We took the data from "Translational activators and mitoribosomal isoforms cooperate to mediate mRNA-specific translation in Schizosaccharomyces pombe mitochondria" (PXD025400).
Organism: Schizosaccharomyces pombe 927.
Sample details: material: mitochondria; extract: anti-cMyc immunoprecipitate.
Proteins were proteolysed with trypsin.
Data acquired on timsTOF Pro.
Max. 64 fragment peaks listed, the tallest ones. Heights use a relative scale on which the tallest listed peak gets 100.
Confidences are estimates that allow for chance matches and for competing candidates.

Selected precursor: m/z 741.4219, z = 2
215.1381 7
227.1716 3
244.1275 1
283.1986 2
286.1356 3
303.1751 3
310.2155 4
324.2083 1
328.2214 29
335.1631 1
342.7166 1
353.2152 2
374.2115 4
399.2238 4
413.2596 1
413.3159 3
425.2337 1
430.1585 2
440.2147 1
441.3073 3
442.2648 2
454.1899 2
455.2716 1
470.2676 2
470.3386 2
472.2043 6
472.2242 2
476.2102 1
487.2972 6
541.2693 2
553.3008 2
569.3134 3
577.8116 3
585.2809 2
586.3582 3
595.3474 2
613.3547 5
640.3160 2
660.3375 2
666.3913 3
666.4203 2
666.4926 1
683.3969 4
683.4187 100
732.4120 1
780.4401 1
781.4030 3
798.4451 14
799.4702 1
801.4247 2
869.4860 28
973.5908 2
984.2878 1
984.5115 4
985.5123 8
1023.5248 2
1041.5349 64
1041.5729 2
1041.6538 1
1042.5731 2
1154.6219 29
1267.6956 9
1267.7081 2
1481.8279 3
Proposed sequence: TLLLGDADPVLAQR
ID confidence: 0.99
Alternative assignments: n/a
Mods: none
Elemental formula: C65H112N18O21
Calculated mass: 1480.8249 Da
Matched intensity: 81%
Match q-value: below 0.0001
What each peak is:
y6	683.42
y10	1041.53
y11	1154.62
b3	328.22
y8	869.49
y7	798.45
y12	1267.70
b2	215.14
y4	487.30
b6	613.35
y9	984.51
b3-H2O	310.22
internal-LLGD	399.22
y3	374.21
y2	303.18
y11²⁺	577.81
b8-H2O	781.40
precursor	1481.83
y5	586.36
b4	441.31
b7-H2O	666.39
y4-NH3	470.27
y10-H2O	1023.52
b6-H2O	595.35
precursor-H2O²⁺	732.41
y7-H2O	780.44